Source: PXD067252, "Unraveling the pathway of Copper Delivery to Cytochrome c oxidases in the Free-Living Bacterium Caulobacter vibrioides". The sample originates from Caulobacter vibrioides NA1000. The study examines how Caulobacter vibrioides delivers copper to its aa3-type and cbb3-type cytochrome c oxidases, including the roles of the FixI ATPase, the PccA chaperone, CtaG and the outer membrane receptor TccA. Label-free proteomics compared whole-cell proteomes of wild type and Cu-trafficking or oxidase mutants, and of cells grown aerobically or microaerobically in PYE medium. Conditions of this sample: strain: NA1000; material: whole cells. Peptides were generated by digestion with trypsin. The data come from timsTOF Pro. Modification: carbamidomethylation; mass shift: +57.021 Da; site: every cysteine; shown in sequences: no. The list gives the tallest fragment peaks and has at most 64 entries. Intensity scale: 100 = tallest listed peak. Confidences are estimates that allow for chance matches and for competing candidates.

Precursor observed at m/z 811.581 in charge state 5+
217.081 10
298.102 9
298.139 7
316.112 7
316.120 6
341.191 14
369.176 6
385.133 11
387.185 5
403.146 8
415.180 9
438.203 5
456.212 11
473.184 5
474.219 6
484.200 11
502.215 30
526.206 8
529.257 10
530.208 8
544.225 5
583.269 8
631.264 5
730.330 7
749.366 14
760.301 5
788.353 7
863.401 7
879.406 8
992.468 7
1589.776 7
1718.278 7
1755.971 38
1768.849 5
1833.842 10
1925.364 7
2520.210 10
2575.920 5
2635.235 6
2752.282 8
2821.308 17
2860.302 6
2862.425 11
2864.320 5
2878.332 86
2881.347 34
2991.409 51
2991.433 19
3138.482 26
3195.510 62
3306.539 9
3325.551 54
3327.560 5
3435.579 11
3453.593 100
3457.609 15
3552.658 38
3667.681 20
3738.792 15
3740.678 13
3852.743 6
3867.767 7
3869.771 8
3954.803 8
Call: VSEADVEEGFIGADDHDEHMDLRPPVVTIMGHVDHGK
Confidence in the match: 0.99
Theoretical neutral mass: 4052.8633 Da; Matched intensity: 69%; Protein: Translation initiation factor IF-2 (infB, Q9AC25); Protein positions: 484-520; Taxon: Caulobacter vibrioides; Neutral mass: 4052.869 Da; Order not shown by the fragments: E3-A4, A13-D14, H16-D21, L22-M30, G31-V33, H35-K37
Peak labels:
m/z 3453.59: y31
m/z 2878.33: y26
m/z 3195.51: y29
m/z 2991.41: y27
m/z 3552.66: y32
m/z 1755.97: y16
m/z 502.22: b5
m/z 3138.48: y28
m/z 3667.68: y33
m/z 2821.31: y25
m/z 341.19: y3
m/z 749.37: y7
m/z 3435.58: y31-H2O
m/z 484.20: b5-H2O
m/z 456.21: y4
m/z 2520.21: y22
m/z 217.08: internal SE
m/z 298.10: internal EAD-H2O
m/z 415.18: internal EADV
m/z 3306.54: y30-H2O
m/z 3954.80: y36
m/z 583.27: b6-H2O
m/z 403.15: internal SEAD
m/z 730.33: b7
m/z 316.11: internal EAD
m/z 3867.77: y35
m/z 298.14: b3-H2O
m/z 1718.28: y31-H2O²⁺
m/z 1925.36: y35-H2O²⁺
m/z 474.22: a5
m/z 2860.30: y26-H2O
m/z 369.18: b4-H2O
m/z 2635.24: y23
m/z 473.18: internal DVEE
m/z 387.19: b4
m/z 438.20: y4-H2O